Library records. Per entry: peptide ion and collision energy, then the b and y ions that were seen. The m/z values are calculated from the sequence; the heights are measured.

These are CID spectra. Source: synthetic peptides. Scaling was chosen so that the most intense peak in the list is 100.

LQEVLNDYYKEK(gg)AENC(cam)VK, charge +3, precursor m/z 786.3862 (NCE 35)
242.150 5 b2
371.193 5 b3
470.261 3 b4
481.740 2 y7^2
520.255 3 y4
583.345 2 b5
610.309 5 y9^2
649.297 3 y5
691.840 2 y10^2
697.388 2 b6
698.343 2 b11^2
720.334 7 y6
773.372 6 y11^2
812.415 1 b7
819.412 3 b12^2
830.885 6 y12^2
854.931 1 b13^2
887.907 25 y13^2
919.452 2 b14^2
944.449 19 y14^2
962.472 2 y7
976.473 1 b15^2
993.983 9 y15^2
1058.504 100 y16^2
1091.515 1 y8
1106.023 3 b17^2
1122.534 2 y17^2
1138.542 1 b9

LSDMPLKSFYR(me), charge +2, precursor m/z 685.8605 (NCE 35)
316.150 20 b3
352.198 2 y2
357.700 3 y5^2
393.215 2 b7^2
414.242 2 y6^2
447.191 3 b4
462.769 29 y7^2
499.266 7 y3
510.265 1 b9^2
528.289 72 y8^2
544.244 3 b5
586.298 52 y4
591.797 3 b10^2
629.318 26 y10^2
657.328 33 b6
714.393 21 y5
785.423 3 b7
827.477 11 y6
872.455 1 b8
924.530 100 y7
1055.571 4 y8
1170.598 6 y9
1182.586 5 b10

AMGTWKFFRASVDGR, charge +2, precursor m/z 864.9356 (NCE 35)
347.167 1 y3
361.154 1 b4
485.236 1 b8^2
533.268 2 y5
547.233 2 b5
563.287 1 b9^2
591.823 1 y10^2
604.305 8 y6
675.328 2 b6
684.862 5 y11^2
691.856 2 b12^2
735.386 3 y12^2
749.369 8 b13^2
760.406 1 y7
763.897 4 y13^2
777.880 2 b14^2
822.397 4 b7
829.417 3 y14^2
907.474 1 y8
969.465 1 b8
1054.543 2 y9
1125.566 5 b9
1382.704 3 b12
1497.731 100 b13
1554.752 4 b14

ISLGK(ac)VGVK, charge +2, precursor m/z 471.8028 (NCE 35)
147.113 4 y1
201.123 27 b2
201.639 2 y4^2
246.181 4 y2
303.203 14 y3
314.207 1 b3
371.229 2 b4
371.745 70 y7^2
402.271 13 y4
415.261 10 y8^2
541.334 4 b5
572.377 8 y5
629.398 72 y6
640.403 6 b6
697.424 3 b7
742.482 100 y7
796.493 10 b8
829.514 42 y8

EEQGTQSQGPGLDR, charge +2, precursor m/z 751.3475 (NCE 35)
290.146 16 y2
387.151 2 b3
403.230 3 y3
460.251 3 y4
545.220 3 b5
557.304 38 y5
558.276 11 y11^2
614.326 100 y6
622.305 39 y12^2
673.279 8 b6
686.826 2 y13^2
742.384 46 y7
760.311 1 b7
829.416 51 y8
888.369 18 b8
945.391 9 b9
957.475 19 y9
1058.522 6 y10
1099.465 2 b11
1115.544 19 y11
1212.549 9 b12
1243.603 1 y12
1327.576 5 b13

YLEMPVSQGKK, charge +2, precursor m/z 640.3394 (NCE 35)
277.155 23 b2
332.229 2 y3
372.224 5 y7^2
406.197 33 b3
437.744 4 y8^2
460.288 2 y4
502.266 21 y9^2
537.238 11 b4
547.320 9 y5
558.808 14 y10^2
646.388 1 y6
733.359 3 b6
743.441 100 y7
874.482 39 y8
948.450 2 b8
1003.524 43 y9
1005.471 2 b9
1133.566 3 b10

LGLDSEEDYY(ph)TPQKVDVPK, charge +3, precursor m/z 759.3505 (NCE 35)
244.166 19 y2
284.197 5 b3
343.234 14 y3
399.224 13 b4
407.245 2 y7^2
455.771 16 y8^2
458.261 6 y4
486.256 7 b5
506.295 5 y9^2
557.329 8 y5
615.298 5 b6
627.810 11 y10^2
685.424 14 y6
709.342 19 y11^2
744.341 18 b7
766.855 5 y12^2
813.483 3 y7
831.377 12 y13^2
859.368 6 b8
860.361 7 b14^2
895.898 19 y14^2
909.895 4 b15^2
910.536 20 y8
939.414 76 y15^2
967.409 19 b16^2
996.927 100 y16^2
1011.583 4 y9
1016.943 8 b17^2
1053.469 21 y17^2
1065.469 7 b18^2
1081.980 24 y18^2
1254.613 2 y10
1265.461 3 b10
1366.509 4 b11
1417.676 1 y11

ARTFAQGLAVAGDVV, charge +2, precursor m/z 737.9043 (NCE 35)
217.155 2 y2
228.146 1 b2
329.193 1 b3
332.182 1 y3
389.203 5 y4
423.235 1 b8^2
458.754 4 b9^2
460.240 22 y5
476.262 5 b4
508.288 15 b10^2
543.806 11 b11^2
547.299 14 b5
559.309 21 y6
572.317 8 b12^2
629.831 88 b13^2
630.346 87 y7
675.357 24 b6
679.365 93 b14^2
702.386 4 y14^2
732.379 1 b7
800.451 10 y9
845.463 43 b8
916.500 42 b9
928.510 10 y10
999.547 6 y11
1015.568 100 b10
1086.605 34 b11
1143.627 6 b12
1146.615 1 y12
1247.663 3 y13
1258.654 16 b13

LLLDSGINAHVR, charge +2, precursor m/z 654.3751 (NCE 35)
227.175 13 b2
274.187 6 y2
340.259 4 b3
355.209 1 y6^2
383.720 1 y7^2
411.246 15 y3
427.236 11 y8^2
455.286 11 b4
482.283 10 y4
484.749 9 y9^2
541.291 100 y10^2
542.318 12 b5
567.319 1 b11^2
596.326 29 y5
597.833 19 y11^2
599.340 7 b6
709.410 10 y6
712.424 5 b7
766.432 24 y7
826.467 3 b8
853.464 37 y8
897.504 5 b9
968.491 32 y9
1034.563 7 b10
1081.575 24 y10
1133.631 9 b11

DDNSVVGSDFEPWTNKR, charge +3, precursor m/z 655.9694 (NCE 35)
231.061 2 b2
345.104 2 b3
401.222 2 y6^2
432.136 4 b4
531.205 10 b5
539.277 1 y8^2
596.791 2 y9^2
630.273 7 b6
640.307 5 y10^2
668.818 25 y11^2
687.294 1 b7
718.352 100 y12^2
767.886 21 y13^2
801.437 1 y6
811.402 6 y14^2
868.424 13 y15^2
925.937 1 y16^2

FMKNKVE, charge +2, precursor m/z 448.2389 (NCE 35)
148.060 16 y1
247.129 11 y2
279.116 14 b2
309.184 23 y5^2
325.178 3 b5^2
375.224 100 y3
407.211 4 b3
489.267 22 y4
521.254 7 b4
617.362 91 y5
649.349 14 b5
748.417 38 b6

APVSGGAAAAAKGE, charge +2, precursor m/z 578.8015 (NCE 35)
169.097 7 b2
205.082 6 y2
268.166 16 b3
309.166 1 y7^2
333.177 25 y3
355.198 14 b4
404.214 30 y4
412.219 12 b5
445.222 2 y11^2
469.241 16 b6
475.251 35 y5
476.764 14 b12^2
494.757 10 y12^2
505.275 23 b13^2
540.278 24 b7
543.283 80 y13^2
546.288 46 y6
611.315 21 b8
617.325 38 y7
682.352 27 b9
688.362 13 y8
745.384 28 y9
753.389 31 b10
802.405 46 y10
824.426 61 b11
889.437 100 y11
952.521 22 b12
988.506 28 y12
1009.543 5 b13

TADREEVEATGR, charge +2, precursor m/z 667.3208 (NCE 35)
232.140 2 y2
316.672 2 y6^2
333.188 3 y3
404.225 29 y4
444.220 5 b4
501.230 2 b9^2
523.765 100 y9^2
533.268 11 y5
573.263 7 b5
581.278 6 y10^2
616.797 3 y11^2
632.336 24 y6
702.305 15 b6
761.379 13 y7
801.374 7 b7
890.421 16 y8
930.416 30 b8
1001.453 8 b9
1102.501 5 b10
1159.523 7 b11